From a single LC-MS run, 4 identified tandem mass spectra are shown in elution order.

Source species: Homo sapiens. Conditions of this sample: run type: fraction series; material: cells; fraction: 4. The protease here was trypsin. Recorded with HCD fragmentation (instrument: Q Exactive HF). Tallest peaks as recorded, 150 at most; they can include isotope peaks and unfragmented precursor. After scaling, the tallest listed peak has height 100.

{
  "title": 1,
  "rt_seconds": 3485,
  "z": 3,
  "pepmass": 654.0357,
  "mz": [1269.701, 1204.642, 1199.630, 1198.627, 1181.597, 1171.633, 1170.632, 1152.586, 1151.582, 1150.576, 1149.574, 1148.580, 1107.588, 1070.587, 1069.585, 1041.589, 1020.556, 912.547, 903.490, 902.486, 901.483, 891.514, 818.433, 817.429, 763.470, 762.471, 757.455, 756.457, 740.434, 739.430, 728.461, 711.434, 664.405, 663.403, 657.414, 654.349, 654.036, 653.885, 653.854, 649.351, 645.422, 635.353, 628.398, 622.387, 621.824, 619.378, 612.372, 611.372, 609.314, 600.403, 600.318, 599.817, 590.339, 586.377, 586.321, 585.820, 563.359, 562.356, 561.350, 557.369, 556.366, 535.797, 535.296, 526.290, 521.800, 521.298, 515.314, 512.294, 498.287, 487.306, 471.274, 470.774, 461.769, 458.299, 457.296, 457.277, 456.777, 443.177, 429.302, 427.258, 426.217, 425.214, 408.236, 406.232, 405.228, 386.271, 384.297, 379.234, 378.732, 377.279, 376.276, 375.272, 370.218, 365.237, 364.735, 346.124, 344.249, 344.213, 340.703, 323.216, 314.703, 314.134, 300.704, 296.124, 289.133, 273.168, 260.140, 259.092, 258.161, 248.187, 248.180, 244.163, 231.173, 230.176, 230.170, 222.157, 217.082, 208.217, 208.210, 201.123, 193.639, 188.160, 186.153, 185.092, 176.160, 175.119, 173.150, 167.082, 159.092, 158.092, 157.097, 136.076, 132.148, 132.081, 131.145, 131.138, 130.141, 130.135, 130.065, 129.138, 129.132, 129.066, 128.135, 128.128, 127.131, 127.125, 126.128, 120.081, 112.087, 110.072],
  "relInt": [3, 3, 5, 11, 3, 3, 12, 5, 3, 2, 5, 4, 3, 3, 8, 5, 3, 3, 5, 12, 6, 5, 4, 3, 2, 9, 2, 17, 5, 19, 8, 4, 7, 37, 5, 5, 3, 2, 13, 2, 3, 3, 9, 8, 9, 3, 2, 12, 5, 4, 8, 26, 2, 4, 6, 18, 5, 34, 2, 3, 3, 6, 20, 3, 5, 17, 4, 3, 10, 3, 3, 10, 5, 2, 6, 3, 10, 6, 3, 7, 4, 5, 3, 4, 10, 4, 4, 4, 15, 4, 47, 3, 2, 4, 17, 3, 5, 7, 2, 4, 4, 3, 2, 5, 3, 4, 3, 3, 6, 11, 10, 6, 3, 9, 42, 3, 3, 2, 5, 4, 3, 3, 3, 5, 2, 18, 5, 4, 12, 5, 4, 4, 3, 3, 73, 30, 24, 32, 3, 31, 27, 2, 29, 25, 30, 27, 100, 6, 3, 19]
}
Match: (+229.16)-RELQPSEEVTWK(+229.16) [99%]
Formula: C82[13C]8H144N20[15N]2O26
Protein: NADH dehydrogenase [ubiquinone] 1 beta subcomplex subunit 1 (NDUFB1, O75438)
Species: Homo sapiens
Residues whose order the peaks leave open: none
Identified fragments: 376.276 -> y1; 562.356 -> y2; 663.403 -> y3; 762.471 -> y4; 891.514 -> y5; 1020.556 -> y6; 1107.588 -> y7; 1204.642 -> y8; 386.271 -> b1; 193.639 -> b1(2+); 515.314 -> b2; 258.161 -> b2(2+); 628.398 -> b3; 314.703 -> b3(2+); 756.457 -> b4; 378.732 -> b4(2+); 427.258 -> b5(2+); 470.774 -> b6(2+); 1069.585 -> b7; 535.296 -> b7(2+); 1198.627 -> b8; 599.817 -> b8(2+); 649.351 -> b9(2+); 273.168 -> y2-NH3(2+); 498.287 -> b2-NH3; 611.372 -> b3-NH3; 739.430 -> b4-NH3; 370.218 -> b4-NH3(2+); 461.769 -> b6-H2O(2+); 526.290 -> b7-H2O(2+); 1181.597 -> b8-NH3; 600.403 -> a3; 728.461 -> a4; 1041.589 -> a7; 1170.632 -> a8; 654.036 -> p(3+); 157.097 -> int(PS-CO); 167.082 -> int(PS-H2O); 185.092 -> int(PS); 201.123 -> int(VT); 217.082 -> int(SE); 259.092 -> int(EE); 296.124 -> int(PSE-H2O); 314.134 -> int(PSE); 346.124 -> int(SEE); 443.177 -> int(PSEE); 112.087 -> imm(R-NH3); 159.092 -> imm(W); 230.170 -> intact tag; 126.128 -> reporter; 127.125 -> reporter; 127.131 -> reporter; 128.128 -> reporter; 128.135 -> reporter; 129.132 -> reporter; 129.138 -> reporter; 130.135 -> reporter; 130.141 -> reporter; 131.138 -> reporter; 131.145 -> reporter; 132.148 -> reporter iso1; 231.173 -> intact tag iso1; 377.279 -> y1 iso1; 379.234 -> b4(2+) iso1; 471.274 -> b6(2+) iso1; 535.797 -> b7(2+) iso1; 563.359 -> y2 iso1; 600.318 -> b8(2+) iso1; 612.372 -> b3-NH3 iso1; 664.405 -> y3 iso1; 740.434 -> b4-NH3 iso1; 757.455 -> b4 iso1; 763.470 -> y4 iso1; 1070.587 -> b7 iso1; 1171.633 -> a8 iso1; 1199.630 -> b8 iso1
Probably co-isolated: (+229.16)-NLVTEDVMR [z=2] - 175.119 -> y1; 405.228 -> y3; 457.296 -> b2; 556.366 -> b3; 657.414 -> b4; 901.483 -> b6

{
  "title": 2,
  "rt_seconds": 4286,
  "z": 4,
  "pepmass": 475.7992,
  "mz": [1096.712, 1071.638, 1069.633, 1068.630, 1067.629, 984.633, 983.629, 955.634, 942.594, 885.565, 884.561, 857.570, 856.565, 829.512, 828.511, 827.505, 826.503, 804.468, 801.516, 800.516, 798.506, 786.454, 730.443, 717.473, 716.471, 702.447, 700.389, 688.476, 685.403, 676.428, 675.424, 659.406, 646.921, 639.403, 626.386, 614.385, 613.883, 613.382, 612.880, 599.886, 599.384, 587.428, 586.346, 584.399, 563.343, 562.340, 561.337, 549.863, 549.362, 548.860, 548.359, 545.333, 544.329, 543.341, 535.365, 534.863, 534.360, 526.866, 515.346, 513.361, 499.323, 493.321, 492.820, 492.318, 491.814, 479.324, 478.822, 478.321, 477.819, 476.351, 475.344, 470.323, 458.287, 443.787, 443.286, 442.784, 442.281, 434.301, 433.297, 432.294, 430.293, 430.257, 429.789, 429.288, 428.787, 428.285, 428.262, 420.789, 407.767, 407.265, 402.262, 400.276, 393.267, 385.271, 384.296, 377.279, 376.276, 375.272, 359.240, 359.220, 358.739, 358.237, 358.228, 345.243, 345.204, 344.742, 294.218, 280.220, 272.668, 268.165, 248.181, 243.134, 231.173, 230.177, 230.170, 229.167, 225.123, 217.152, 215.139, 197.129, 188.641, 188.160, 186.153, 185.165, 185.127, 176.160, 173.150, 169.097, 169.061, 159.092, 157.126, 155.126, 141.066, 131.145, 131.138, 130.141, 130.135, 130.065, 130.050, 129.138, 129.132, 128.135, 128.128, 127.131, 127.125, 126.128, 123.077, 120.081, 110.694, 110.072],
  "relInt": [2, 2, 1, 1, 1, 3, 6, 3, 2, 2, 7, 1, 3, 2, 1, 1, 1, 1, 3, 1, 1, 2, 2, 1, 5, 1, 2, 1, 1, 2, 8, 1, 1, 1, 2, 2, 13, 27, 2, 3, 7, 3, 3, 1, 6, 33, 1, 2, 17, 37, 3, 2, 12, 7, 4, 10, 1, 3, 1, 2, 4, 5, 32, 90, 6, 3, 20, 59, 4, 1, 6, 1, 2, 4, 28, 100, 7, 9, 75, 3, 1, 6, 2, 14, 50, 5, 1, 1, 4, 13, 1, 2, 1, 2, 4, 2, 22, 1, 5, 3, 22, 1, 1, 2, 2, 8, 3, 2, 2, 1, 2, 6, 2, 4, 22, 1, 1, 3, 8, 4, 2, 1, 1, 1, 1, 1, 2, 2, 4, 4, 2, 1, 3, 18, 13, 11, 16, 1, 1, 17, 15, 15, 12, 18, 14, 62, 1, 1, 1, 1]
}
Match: (+229.16)-K(+229.16)EPAVLELEGK(+229.16) [99%]
Formula: C78[13C]12H153N16[15N]3O24
Protein: Adenylyl cyclase-associated protein 1 (CAP1, Q01518)
Species: Homo sapiens
Residues whose order the peaks leave open: none
Identified fragments: 376.276 -> y1; 188.641 -> y1(2+); 433.297 -> y2; 217.152 -> y2(2+); 562.340 -> y3; 675.424 -> y4; 804.468 -> y5; 544.329 -> y8(2+); 587.428 -> b1; 294.218 -> b1(2+); 716.471 -> b2; 358.739 -> b2(2+); 407.265 -> b3(2+); 884.561 -> b4; 442.784 -> b4(2+); 983.629 -> b5; 492.318 -> b5(2+); 1096.712 -> b6; 548.860 -> b6(2+); 613.382 -> b7(2+); 272.668 -> y3-H2O(2+); 786.454 -> y5-H2O; 688.476 -> a2; 856.565 -> a4; 955.634 -> a5; 169.097 -> int(PA); 215.139 -> int(LE-CO); 225.123 -> int(LE-H2O); 243.134 -> int(LE); 268.165 -> int(PAV); 230.170 -> intact tag; 126.128 -> reporter; 127.125 -> reporter; 127.131 -> reporter; 128.128 -> reporter; 128.135 -> reporter; 129.132 -> reporter; 129.138 -> reporter; 130.135 -> reporter; 130.141 -> reporter; 131.138 -> reporter; 131.145 -> reporter; 231.173 -> intact tag iso1; 359.240 -> b2(2+) iso1; 377.279 -> y1 iso1; 407.767 -> b3(2+) iso1; 434.301 -> y2 iso1; 443.286 -> b4(2+) iso1; 443.787 -> b4(2+) iso2; 492.820 -> b5(2+) iso1; 493.321 -> b5(2+) iso2; 549.362 -> b6(2+) iso1; 549.863 -> b6(2+) iso2; 563.343 -> y3 iso1; 613.883 -> b7(2+) iso1; 614.385 -> b7(2+) iso2; 676.428 -> y4 iso1; 717.473 -> b2 iso1; 857.570 -> a4 iso1; 885.565 -> b4 iso1; 984.633 -> b5 iso1

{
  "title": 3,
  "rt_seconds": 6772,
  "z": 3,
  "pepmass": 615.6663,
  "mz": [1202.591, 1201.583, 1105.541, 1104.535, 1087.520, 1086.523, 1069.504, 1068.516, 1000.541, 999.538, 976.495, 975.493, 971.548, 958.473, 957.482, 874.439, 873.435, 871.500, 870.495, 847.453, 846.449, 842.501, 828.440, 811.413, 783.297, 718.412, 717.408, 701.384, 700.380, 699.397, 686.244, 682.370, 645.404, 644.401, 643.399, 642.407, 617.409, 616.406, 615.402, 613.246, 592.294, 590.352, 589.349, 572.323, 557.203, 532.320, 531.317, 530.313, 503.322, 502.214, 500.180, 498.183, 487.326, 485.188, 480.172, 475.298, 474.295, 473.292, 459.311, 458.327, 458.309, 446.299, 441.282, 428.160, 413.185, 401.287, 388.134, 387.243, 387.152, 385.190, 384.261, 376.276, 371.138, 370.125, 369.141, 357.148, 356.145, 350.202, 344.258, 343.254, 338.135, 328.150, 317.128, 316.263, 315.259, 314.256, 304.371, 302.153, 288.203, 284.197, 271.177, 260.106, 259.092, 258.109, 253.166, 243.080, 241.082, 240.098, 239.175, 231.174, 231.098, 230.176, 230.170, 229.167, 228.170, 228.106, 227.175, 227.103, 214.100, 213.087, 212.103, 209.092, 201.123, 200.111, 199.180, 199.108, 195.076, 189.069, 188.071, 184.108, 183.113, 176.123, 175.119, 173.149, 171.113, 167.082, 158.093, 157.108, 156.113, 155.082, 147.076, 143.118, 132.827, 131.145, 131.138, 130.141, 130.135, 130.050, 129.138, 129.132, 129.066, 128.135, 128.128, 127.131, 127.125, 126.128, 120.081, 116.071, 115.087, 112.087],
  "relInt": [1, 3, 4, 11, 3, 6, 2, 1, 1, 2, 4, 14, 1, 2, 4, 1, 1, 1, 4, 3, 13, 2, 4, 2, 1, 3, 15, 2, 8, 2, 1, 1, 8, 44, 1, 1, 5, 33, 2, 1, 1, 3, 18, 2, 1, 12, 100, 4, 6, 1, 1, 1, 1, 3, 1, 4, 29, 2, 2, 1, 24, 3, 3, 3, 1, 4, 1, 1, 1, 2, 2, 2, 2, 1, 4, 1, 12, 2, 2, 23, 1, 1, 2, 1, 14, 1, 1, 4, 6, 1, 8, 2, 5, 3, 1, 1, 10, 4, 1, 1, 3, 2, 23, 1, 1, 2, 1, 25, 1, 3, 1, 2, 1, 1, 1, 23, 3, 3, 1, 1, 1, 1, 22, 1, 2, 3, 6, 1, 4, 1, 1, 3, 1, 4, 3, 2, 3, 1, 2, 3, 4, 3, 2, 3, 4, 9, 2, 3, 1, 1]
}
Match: (+229.16)-IMGIPEEEQMGLLR [99%]
Formula: C77[13C]4H138N19[15N]O24S2
Protein: Myosin-9 (MYH9, P35579)
Species: Homo sapiens
Residues whose order the peaks leave open: none
Identified fragments: 175.119 -> y1; 288.203 -> y2; 401.287 -> y3; 458.309 -> y4; 589.349 -> y5; 717.408 -> y6; 846.449 -> y7; 975.493 -> y8; 1104.535 -> y9; 1201.583 -> y10; 343.254 -> b1; 474.295 -> b2; 531.317 -> b3; 644.401 -> b4; 870.495 -> b6; 999.538 -> b7; 157.108 -> y1-H2O; 158.093 -> y1-NH3; 271.177 -> y2-NH3; 384.261 -> y3-NH3; 441.282 -> y4-NH3; 572.323 -> y5-NH3; 700.380 -> y6-NH3; 828.440 -> y7-H2O; 957.482 -> y8-H2O; 958.473 -> y8-NH3; 1086.523 -> y9-H2O; 592.294 -> y10-H2O(2+); 315.259 -> a1; 446.299 -> a2; 503.322 -> a3; 616.406 -> a4; 842.501 -> a6; 971.548 -> a7; 143.118 -> int(GI-CO); 171.113 -> int(GI); 189.069 -> int(MG); 199.108 -> int(PE-CO); 199.180 -> int(LL-CO); 209.092 -> int(PE-H2O); 227.103 -> int(PE); 227.175 -> int(LL); 231.098 -> int(EE-CO); 240.098 -> int(EQ-H2O); 241.082 -> int(EE-H2O); 258.109 -> int(EQ); 259.092 -> int(EE); 260.106 -> int(QM); 284.197 -> int(GLL); 302.153 -> int(MGI); 317.128 -> int(QMG); 338.135 -> int(PEE-H2O); 356.145 -> int(PEE); 369.141 -> int(EEQ-H2O); 370.125 -> int(EEE-H2O); 387.152 -> int(EEQ); 388.134 -> int(EEE); 485.188 -> int(PEEE); 613.246 -> int(PEEEQ); 112.087 -> imm(R-NH3); 230.170 -> intact tag; 126.128 -> reporter; 127.125 -> reporter; 127.131 -> reporter; 128.128 -> reporter; 128.135 -> reporter; 129.132 -> reporter; 129.138 -> reporter; 130.135 -> reporter; 130.141 -> reporter; 131.138 -> reporter; 131.145 -> reporter; 176.123 -> y1 iso1; 200.111 -> int(PE-CO) iso1; 228.106 -> int(PE) iso1; 231.174 -> intact tag iso1; 316.263 -> a1 iso1; 344.258 -> b1 iso1; 357.148 -> int(PEE) iso1; 459.311 -> y4 iso1; 475.298 -> b2 iso1; 532.320 -> b3 iso1; 590.352 -> y5 iso1; 617.409 -> a4 iso1; 645.404 -> b4 iso1; 701.384 -> y6-NH3 iso1; 718.412 -> y6 iso1; 847.453 -> y7 iso1; 871.500 -> b6 iso1; 976.495 -> y8 iso1; 1000.541 -> b7 iso1; 1087.520 -> y9-H2O iso1; 1105.541 -> y9 iso1; 1202.591 -> y10 iso1

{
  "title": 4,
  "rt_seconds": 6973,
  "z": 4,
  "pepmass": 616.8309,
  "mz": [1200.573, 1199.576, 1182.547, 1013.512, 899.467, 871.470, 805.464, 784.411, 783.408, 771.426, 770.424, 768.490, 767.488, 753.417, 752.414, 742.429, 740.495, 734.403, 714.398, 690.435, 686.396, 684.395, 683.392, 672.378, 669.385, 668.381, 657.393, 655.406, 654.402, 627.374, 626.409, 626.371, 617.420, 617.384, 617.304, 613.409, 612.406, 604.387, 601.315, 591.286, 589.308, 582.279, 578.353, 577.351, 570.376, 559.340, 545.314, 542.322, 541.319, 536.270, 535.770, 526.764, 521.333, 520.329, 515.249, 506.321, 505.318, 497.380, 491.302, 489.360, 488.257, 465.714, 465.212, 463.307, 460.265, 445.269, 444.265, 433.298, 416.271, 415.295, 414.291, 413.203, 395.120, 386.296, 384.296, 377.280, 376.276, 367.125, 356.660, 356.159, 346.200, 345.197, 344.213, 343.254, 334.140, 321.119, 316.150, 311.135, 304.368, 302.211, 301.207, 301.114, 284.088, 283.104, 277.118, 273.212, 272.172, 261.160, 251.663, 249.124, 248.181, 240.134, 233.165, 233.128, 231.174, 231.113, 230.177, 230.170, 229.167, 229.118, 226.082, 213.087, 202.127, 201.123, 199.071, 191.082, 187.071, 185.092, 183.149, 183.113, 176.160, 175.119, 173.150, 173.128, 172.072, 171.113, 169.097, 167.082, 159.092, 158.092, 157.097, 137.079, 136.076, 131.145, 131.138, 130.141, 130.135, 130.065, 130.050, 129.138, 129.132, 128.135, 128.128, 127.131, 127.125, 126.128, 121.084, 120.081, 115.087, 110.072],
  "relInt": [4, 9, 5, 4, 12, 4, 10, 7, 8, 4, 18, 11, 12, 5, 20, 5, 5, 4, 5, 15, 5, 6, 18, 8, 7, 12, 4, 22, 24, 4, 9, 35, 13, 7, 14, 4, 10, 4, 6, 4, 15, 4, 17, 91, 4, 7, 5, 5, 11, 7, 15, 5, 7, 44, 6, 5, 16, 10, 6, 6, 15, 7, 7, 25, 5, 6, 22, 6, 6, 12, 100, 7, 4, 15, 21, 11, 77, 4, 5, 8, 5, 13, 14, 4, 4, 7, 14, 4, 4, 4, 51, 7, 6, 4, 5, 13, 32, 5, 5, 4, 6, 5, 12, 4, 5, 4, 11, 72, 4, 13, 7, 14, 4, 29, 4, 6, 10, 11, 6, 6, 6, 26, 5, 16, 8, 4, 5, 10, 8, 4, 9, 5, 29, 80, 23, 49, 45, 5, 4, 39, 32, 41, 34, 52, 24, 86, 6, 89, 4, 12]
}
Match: (+229.16)-AIPDGSENGEFLSLDLGGSK(+229.16) [99%]
Formula: C102[13C]8H176N24[15N]2O37
Protein: Hexokinase HKDC1 (HKDC1, Q2TB90)
Species: Homo sapiens
Residues whose order the peaks leave open: P3-D4, G9-E10, F11-L14
Identified fragments: 376.276 -> y1; 463.307 -> y2; 520.329 -> y3; 577.351 -> y4; 690.435 -> y5; 805.464 -> y6; 301.207 -> b1; 414.291 -> b2; 626.371 -> b4; 683.392 -> b5; 770.424 -> b6; 899.467 -> b7; 1013.512 -> b8; 1199.576 -> b10; 251.663 -> y3-H2O(2+); 559.340 -> y4-H2O; 752.414 -> b6-H2O; 1182.547 -> b10-NH3; 273.212 -> a1; 386.296 -> a2; 742.429 -> a6; 871.470 -> a7; 171.113 -> int(LG); 172.072 -> int(NG); 173.128 -> int(LS-CO); 183.113 -> int(LS-H2O); 185.092 -> int(PD-CO); 187.071 -> int(GE); 201.123 -> int(LS); 213.087 -> int(PD); 229.118 -> int(LD); 233.165 -> int(FL-CO); 249.124 -> int(EF-CO); 261.160 -> int(FL); 277.118 -> int(EF); 283.104 -> int(ENG-H2O); 301.114 -> int(ENG); 316.150 -> int(SLD); 334.140 -> int(GEF); 120.081 -> imm(F); 230.170 -> intact tag; 126.128 -> reporter; 127.125 -> reporter; 127.131 -> reporter; 128.128 -> reporter; 128.135 -> reporter; 129.132 -> reporter; 129.138 -> reporter; 130.135 -> reporter; 130.141 -> reporter; 131.138 -> reporter; 131.145 -> reporter; 121.084 -> imm(F) iso1; 202.127 -> int(LS) iso1; 231.174 -> intact tag iso1; 302.211 -> b1 iso1; 377.280 -> y1 iso1; 415.295 -> b2 iso1; 521.333 -> y3 iso1; 578.353 -> y4 iso1; 627.374 -> b4 iso1; 684.395 -> b5 iso1; 753.417 -> b6-H2O iso1; 771.426 -> b6 iso1; 1200.573 -> b10 iso1